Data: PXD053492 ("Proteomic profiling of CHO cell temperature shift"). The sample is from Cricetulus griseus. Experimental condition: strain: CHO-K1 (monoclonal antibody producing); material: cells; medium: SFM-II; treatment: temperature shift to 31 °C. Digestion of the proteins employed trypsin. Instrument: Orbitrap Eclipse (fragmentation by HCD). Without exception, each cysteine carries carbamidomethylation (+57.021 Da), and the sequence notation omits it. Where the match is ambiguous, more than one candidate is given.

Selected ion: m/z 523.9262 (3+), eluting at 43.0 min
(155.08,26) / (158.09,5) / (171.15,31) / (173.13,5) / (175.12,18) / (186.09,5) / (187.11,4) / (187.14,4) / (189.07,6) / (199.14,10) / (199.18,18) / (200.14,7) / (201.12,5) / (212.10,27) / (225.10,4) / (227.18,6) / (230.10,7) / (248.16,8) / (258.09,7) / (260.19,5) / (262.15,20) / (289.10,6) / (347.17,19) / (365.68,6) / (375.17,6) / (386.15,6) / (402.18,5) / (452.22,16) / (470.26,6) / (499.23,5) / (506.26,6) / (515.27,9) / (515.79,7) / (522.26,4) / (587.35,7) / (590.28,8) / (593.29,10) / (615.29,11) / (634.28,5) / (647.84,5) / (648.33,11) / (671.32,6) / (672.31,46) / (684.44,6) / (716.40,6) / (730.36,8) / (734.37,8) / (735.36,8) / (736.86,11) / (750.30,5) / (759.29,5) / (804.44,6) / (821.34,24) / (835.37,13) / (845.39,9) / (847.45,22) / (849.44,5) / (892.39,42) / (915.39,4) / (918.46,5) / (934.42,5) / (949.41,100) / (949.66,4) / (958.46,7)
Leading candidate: PCQLLLDHANSSSK
Conf.: strong, 90%
PTMs: only the fixed ones
Elemental formula: C65H108N20O23S
Error: -3.1 ppm
Matched intensity: 13%
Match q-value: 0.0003
Source protein: Trifunctional enzyme subunit alpha, mitochondrial (Hadha, G3GXQ3)
Residues: 746-759
Organism: Cricetulus griseus
Residues whose order the peaks leave open: N10-K14
Fragment ions:
* 230.10 = a2+
* 258.09 = b2+
* 365.68 = y7++
* 386.15 = b3+
* 499.23 = b4+
* 522.26 = y5+
* 593.29 = y6+
* 647.84 = y12-H2O++
* 648.33 = y12-NH3++
* 730.36 = y7+
* 736.86 = y13++
* 845.39 = y8+
* 958.46 = y9+